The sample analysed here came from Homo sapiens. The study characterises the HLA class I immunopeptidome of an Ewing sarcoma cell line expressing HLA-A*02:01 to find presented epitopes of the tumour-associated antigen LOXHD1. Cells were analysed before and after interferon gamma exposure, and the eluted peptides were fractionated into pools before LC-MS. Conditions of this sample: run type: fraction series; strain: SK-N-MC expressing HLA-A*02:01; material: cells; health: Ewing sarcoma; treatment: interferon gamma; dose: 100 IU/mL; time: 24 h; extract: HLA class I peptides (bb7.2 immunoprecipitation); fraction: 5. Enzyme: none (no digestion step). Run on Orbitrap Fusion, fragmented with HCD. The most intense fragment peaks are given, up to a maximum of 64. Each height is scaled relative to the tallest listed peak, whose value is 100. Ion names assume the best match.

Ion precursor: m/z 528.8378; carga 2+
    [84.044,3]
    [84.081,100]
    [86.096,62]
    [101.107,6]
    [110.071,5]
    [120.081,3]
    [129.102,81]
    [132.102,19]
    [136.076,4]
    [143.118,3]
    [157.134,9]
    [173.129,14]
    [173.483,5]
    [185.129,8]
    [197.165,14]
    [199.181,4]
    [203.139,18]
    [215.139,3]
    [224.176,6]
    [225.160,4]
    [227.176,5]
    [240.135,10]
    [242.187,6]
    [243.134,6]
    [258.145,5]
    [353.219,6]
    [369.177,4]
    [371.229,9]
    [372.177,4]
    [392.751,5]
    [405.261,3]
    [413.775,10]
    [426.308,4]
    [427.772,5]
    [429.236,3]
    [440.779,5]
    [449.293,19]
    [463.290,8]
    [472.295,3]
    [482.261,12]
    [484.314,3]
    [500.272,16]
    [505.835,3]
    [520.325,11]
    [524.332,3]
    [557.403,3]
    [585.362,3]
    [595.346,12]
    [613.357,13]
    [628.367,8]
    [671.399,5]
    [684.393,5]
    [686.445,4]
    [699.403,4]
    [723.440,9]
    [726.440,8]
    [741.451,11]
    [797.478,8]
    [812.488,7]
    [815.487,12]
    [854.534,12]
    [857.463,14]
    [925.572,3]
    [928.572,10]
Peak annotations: y1 +L = 132.102, y2 +A = 203.139, y5 +KLL = 557.403, y6 +E = 686.445, y7 +E = 815.487, y8 +L = 928.572, b2 +KL = 242.187, b3 +E = 371.229, b4 +E = 500.272, b5 +K = 628.367, b6 +L = 741.451, b7 +L = 854.534, b7(2+) = 427.772, b8 +A = 925.572, b8(2+) = 463.290, y2-H2O = 185.129, y7-H2O = 797.478, b2-H2O = 224.176, b2-NH3 = 225.160, b3-H2O = 353.219, b4-H2O = 482.261, b6-H2O = 723.440, a1 = 101.107, parent-NH3(2+) = 520.325, internal LEE = 372.177, internal KLLA = 426.308, internal EKLL = 484.314, E-H2O immonium = 84.044, K-NH3 immonium = 84.081, L/I immonium = 86.096
First choice: KLEEKLLAL
Estimated probability: 98%
Modifications: none
Elemental formula: C49H89N11O14
Error: +1.9 ppm
Explained intensity: 57%
Backbone bonds with an ion: 8 of 8
Protein's organism: Homo sapiens
Neutral mass: 1055.661 Da
Order taken from the database: none
Likely interfering peptide: SLGEFHVRL (2+, m/z 529.29): b3 = 258.145, y4 = 524.332, y5 = 671.399, y7 = 857.463